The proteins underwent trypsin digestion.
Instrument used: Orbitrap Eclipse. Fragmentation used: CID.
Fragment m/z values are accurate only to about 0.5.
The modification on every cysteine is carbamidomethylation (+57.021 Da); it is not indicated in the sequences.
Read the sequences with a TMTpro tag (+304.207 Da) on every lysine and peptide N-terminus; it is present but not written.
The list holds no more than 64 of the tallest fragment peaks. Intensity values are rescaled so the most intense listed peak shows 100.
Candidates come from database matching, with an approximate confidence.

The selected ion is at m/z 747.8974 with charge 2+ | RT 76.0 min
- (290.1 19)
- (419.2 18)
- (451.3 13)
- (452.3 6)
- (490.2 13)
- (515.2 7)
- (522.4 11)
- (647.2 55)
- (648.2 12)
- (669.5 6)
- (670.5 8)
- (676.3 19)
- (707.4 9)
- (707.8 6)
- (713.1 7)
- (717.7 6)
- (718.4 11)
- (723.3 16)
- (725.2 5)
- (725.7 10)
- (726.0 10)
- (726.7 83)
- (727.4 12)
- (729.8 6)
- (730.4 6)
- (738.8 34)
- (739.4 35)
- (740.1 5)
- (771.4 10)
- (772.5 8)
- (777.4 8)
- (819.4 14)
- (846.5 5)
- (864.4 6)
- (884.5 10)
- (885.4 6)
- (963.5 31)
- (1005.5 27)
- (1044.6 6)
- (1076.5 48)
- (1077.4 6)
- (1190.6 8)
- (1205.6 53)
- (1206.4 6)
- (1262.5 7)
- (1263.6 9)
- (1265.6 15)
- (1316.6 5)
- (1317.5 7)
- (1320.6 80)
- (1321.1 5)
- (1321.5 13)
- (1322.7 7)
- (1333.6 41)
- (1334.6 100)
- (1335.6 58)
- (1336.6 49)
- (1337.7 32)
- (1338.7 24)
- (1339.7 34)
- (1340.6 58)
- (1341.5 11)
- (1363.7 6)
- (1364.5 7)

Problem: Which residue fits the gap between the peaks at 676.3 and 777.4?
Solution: The observed gap, 101.1, agrees with the residue mass of threonine (T), 101.0.

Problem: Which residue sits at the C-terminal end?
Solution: That is arginine (R).

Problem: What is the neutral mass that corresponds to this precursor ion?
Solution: A neutral mass of 1493.780 Da follows from (m/z − 1.00728) × 2.

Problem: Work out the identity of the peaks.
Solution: 1320.6 b9; 1205.6 b8; 1076.5 y9; 738.8 p-H2O^2; 963.5 b6; 1005.5 y8; 676.3 b3; 290.1 y2; 419.2 b1 or y3; 819.4 y7; 490.2 b2; 718.4 y6; 777.4 b4; 515.2 y4-NH3; 864.4 b5; 1077.4 y9+i; 846.5 b5-H2O

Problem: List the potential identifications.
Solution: NAWTSVLEDR
Confidence in the match: 0.99

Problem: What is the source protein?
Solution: Uncharacterized protein (KY5_2182, A0A291Q5X8), residues 36 to 45.

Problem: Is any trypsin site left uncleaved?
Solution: No missed sites.

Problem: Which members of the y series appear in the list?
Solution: y2, y6, y7, y8 and y9.

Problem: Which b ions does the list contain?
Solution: b2, b3, b4, b5, b6, b8 and b9.